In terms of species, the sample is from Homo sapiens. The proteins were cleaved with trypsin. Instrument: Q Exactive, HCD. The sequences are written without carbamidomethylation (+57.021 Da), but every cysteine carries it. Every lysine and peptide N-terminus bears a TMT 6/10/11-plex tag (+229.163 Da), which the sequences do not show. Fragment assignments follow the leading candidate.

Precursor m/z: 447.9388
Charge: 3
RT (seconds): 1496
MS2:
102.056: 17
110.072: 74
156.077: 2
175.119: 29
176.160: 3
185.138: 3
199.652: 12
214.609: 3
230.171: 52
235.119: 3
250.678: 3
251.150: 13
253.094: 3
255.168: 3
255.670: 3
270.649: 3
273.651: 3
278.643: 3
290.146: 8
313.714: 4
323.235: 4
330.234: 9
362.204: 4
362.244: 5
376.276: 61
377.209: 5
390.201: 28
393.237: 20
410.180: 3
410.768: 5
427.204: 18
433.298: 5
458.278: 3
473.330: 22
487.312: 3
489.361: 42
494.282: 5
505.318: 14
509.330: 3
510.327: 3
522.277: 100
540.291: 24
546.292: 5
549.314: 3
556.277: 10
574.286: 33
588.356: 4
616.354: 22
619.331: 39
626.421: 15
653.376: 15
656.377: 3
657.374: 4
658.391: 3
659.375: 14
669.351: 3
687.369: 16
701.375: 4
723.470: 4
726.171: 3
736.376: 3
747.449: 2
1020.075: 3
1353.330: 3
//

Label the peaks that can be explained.
376.276 = y1 +K, 489.361 = y2 +I, 626.421 = y3 +H, 313.714 = y3²⁺, 723.470 = y4 +P, 362.244 = y4²⁺, 410.768 = y5²⁺ +P, 393.237 = b1 +Y, 522.277 = b2 +E, 619.331 = b3 +P, 494.282 = a2, 235.119 = int PH, 251.150 = int HI, 102.056 = imm. E, 110.072 = imm. H, 230.171 = intact tag

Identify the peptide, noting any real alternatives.
  YEPPHIK (confidence 99%)
Looks chimeric with: CPSIILHDR (3+), giving 175.119 = y1, 290.146 = y2, 427.204 = y3, 540.291 = y4, 574.286 = b3, 653.376 = y5, 687.369 = b4